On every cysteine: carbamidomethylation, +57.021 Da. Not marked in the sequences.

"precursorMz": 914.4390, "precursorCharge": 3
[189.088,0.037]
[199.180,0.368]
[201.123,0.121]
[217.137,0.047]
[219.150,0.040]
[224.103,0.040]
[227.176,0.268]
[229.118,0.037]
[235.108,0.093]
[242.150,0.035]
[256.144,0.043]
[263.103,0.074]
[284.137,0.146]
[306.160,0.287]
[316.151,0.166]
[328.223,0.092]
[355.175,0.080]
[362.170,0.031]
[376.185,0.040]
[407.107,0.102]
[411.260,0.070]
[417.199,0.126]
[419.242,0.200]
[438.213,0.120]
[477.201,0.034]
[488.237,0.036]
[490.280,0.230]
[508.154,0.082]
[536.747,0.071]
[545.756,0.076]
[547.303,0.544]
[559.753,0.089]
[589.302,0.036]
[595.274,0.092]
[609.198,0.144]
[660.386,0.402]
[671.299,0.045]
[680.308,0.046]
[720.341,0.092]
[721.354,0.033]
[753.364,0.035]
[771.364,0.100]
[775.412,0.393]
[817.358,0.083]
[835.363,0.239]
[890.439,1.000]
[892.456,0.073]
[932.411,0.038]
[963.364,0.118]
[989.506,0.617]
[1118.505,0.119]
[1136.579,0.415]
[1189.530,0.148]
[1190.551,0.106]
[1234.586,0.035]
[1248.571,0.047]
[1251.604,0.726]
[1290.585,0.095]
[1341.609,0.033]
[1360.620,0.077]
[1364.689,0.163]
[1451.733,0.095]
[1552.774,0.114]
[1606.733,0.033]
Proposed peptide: IITTCMDPWATSIDFVDDLGAIMR
Conf.: firm, 99%
Mods: only the fixed ones; Molecular formula: C120H189N29O38S3; Calculated mass: 2740.2910 Da; Share of listed intensity explained: 84%; Bond coverage: 20 of 23; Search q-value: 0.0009; Taxon: Nematostella vectensis; Cleavage: one end was not made by the enzyme; Order not shown by the fragments: T4-C5, M23-R24
Annotated peaks:
[189.088,0.037] "internal-TS"
[199.180,0.368] "a2+"
[201.123,0.121] "internal-SI"
[217.137,0.047] "unassigned"
[219.150,0.040] "unassigned"
[224.103,0.040] "unassigned"
[227.176,0.268] "b2+"
[229.118,0.037] "internal-ID"
[235.108,0.093] "internal-DF-CO"
[242.150,0.035] "internal-LGA"
[256.144,0.043] "internal-PW-CO"
[263.103,0.074] "internal-DF"
[284.137,0.146] "internal-PW"
[306.160,0.287] "y2+"
[316.151,0.166] "internal-SID"
[328.223,0.092] "b3+"
[355.175,0.080] "internal-PWA"
[362.170,0.031] "internal-DFV"
[376.185,0.040] "internal-IDF"
[407.107,0.102] "internal-CMD"
[411.260,0.070] "b4-H2O+"
[417.199,0.126] "internal-TSID"
[419.242,0.200] "y3+"
[438.213,0.120] "unassigned"
[477.201,0.034] "internal-DFVD"
[488.237,0.036] "unassigned"
[490.280,0.230] "y4+"
[508.154,0.082] "internal-TCMD"
[536.747,0.071] "unassigned"
[545.756,0.076] "unassigned"
[547.303,0.544] "y5+"
[559.753,0.089] "unassigned"
[589.302,0.036] "b5+"
[595.274,0.092] "unassigned"
[609.198,0.144] "unassigned"
[660.386,0.402] "y6+"
[671.299,0.045] "unassigned"
[680.308,0.046] "unassigned"
[720.341,0.092] "b6+"
[721.354,0.033] "unassigned"
[753.364,0.035] "unassigned"
[771.364,0.100] "unassigned"
[775.412,0.393] "y7+"
[817.358,0.083] "b7-H2O+"
[835.363,0.239] "b7+"
[890.439,1.000] "y8+"
[892.456,0.073] "unassigned"
[932.411,0.038] "b8+"
[963.364,0.118] "unassigned"
[989.506,0.617] "y9+"
[1118.505,0.119] "b9+"
[1136.579,0.415] "y10+"
[1189.530,0.148] "b10+"
[1190.551,0.106] "unassigned"
[1234.586,0.035] "y11-NH3+"
[1248.571,0.047] "unassigned"
[1251.604,0.726] "y11+"
[1290.585,0.095] "b11+"
[1341.609,0.033] "unassigned"
[1360.620,0.077] "unassigned"
[1364.689,0.163] "y12+"
[1451.733,0.095] "y13+"
[1552.774,0.114] "y14+"
[1606.733,0.033] "unassigned"

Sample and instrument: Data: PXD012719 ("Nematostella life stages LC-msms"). The sample was sourced from Nematostella vectensis. Enzyme used for proteolysis: trypsin. The mass spectrometer used was Q Exactive, with HCD as the fragmentation method.